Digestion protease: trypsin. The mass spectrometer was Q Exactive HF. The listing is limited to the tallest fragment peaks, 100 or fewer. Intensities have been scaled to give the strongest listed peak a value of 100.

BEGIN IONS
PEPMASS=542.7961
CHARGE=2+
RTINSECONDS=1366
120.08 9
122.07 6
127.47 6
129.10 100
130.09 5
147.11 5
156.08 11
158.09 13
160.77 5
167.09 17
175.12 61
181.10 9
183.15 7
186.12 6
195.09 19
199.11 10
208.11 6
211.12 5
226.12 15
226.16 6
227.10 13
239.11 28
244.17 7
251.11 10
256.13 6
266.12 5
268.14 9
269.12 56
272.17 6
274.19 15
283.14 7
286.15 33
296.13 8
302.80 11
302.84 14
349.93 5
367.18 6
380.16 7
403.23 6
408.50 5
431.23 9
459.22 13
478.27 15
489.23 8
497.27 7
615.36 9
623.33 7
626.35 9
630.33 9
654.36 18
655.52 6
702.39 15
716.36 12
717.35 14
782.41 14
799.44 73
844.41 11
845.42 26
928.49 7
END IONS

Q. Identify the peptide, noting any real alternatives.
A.
#1 ERPSAIQQR [0.99]

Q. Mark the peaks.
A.
158.09: y1-17
175.12: y1
256.13: int. PSA
268.14: b2-18
269.12: b2-17
286.15: b2
431.23: y3
478.27: y8^2
497.27: int. PSAIQ
615.36: y5
654.36: b6
702.39: y6
782.41: b7
799.44: y7

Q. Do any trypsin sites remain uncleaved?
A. Zero missed sites.

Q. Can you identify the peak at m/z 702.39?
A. m/z 702.39 is labelled y6, which refers to the last 6 residues (SAIQQR), charge 1+.